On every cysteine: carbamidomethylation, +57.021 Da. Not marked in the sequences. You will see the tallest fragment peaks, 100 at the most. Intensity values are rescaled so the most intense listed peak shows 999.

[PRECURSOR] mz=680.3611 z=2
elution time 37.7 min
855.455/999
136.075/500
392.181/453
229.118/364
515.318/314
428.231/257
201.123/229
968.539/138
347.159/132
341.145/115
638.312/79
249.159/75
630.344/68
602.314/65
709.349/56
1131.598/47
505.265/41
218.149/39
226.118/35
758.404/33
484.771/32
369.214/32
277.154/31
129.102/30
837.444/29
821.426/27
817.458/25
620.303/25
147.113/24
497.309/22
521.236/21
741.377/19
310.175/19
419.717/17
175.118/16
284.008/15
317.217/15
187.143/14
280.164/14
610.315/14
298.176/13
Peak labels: 129.102 -> y1-H2O+; 136.075 -> imm(Y); 147.113 -> y1+; 201.123 -> a2+; 218.149 -> y2+; 226.118 -> internal PQ; 229.118 -> b2+; 249.159 -> internal LY-CO; 277.154 -> internal LY; 280.164 -> internal PTV-H2O; 298.176 -> internal PTV; 317.217 -> y3+; 341.145 -> internal PQD; 369.214 -> internal PTVA; 392.181 -> b3+; 419.717 -> y8-NH3++; 428.231 -> y8++; 484.771 -> y9++; 497.309 -> y5-H2O+; 505.265 -> b4+; 515.318 -> y5+; 602.314 -> b5+; 630.344 -> y6+; 638.312 -> internal PQDPTV; 741.377 -> y7-NH3+; 758.404 -> y7+; 837.444 -> y8-H2O+; 855.455 -> y8+; 968.539 -> y9+; 1131.598 -> y10+
Best hit: N[+0.9840]LYLPQDPTVAK
Match probability: 99%
Other contenders: none close
Modifications: deamidation on N1; Elemental formula: C62H98N14O20; Theoretical neutral mass: 1358.7082 Da; Precursor mass error: -0.4 ppm; Protein: Serine/threonine-protein kinase PAK 6 (PAK6, Q9NQU5); Order not shown by the fragments: N1-L2, P8-T9

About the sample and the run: Origin (species): Homo sapiens. Frag. method: HCD.